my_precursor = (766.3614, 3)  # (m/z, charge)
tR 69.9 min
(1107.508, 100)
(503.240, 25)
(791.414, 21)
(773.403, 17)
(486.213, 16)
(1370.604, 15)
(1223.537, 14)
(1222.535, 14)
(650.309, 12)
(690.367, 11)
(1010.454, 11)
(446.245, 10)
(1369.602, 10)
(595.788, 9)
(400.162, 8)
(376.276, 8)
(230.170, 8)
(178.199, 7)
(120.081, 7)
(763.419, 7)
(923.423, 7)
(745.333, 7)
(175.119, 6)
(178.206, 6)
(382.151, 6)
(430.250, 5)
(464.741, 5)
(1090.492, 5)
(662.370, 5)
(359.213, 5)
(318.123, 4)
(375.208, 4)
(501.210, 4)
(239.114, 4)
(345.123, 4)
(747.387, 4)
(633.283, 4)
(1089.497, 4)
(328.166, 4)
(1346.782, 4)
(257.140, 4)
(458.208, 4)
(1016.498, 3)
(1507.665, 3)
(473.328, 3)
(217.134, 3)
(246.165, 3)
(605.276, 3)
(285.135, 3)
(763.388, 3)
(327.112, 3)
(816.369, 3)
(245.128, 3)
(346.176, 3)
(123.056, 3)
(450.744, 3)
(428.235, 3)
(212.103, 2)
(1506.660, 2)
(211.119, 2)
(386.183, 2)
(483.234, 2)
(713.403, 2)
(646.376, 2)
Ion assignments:
ion	m/z
immonium F	120.081
y1	175.119
int TH-CO	211.119
int FP-CO	217.134
whole tag	230.170
int TH	239.114
int FP	245.128
int HF-CO	257.140
int HF	285.135
y2-NH3	318.123
int PSC(cam)-H2O	327.112
int PSC(cam)	345.123
b1	359.213
int FTH	386.183
int HFD	400.162
b2	430.250
int PSC(cam)L	458.208
b6 2+	464.741
y4-NH3	486.213
int THFD	501.210
y4	503.240
b8 2+	595.788
int PSC(cam)LF	605.276
y5-NH3	633.283
y5	650.309
a4	662.370
b4	690.367
y6	763.388
a5	763.419
b5-H2O	773.403
b5	791.414
y7	923.423
y8	1010.454
y9-H2O	1089.497
y9-H2O iso1	1090.492
y9	1107.508
y10	1222.535
y10 iso1	1223.537
y11	1369.602
y11 iso1	1370.604
y12	1506.660
y12 iso1	1507.665
Shortlist: {"(tmt)-EAP(ox)FTHFDPSC(cam)LFPAC(cam)R": 0.60}

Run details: The sample originates from Mus musculus. Recorded for this sample: run type: fraction series; material: liver; genotype: Hlcs floxed; time: 24 h fasted; tmt mix: eGFP-injected control and iCre-injected Hlcs liver knockout; fraction: 3. The proteins had been digested by trypsin. Note that the data were acquired on Orbitrap Fusion Lumos with HCD fragmentation.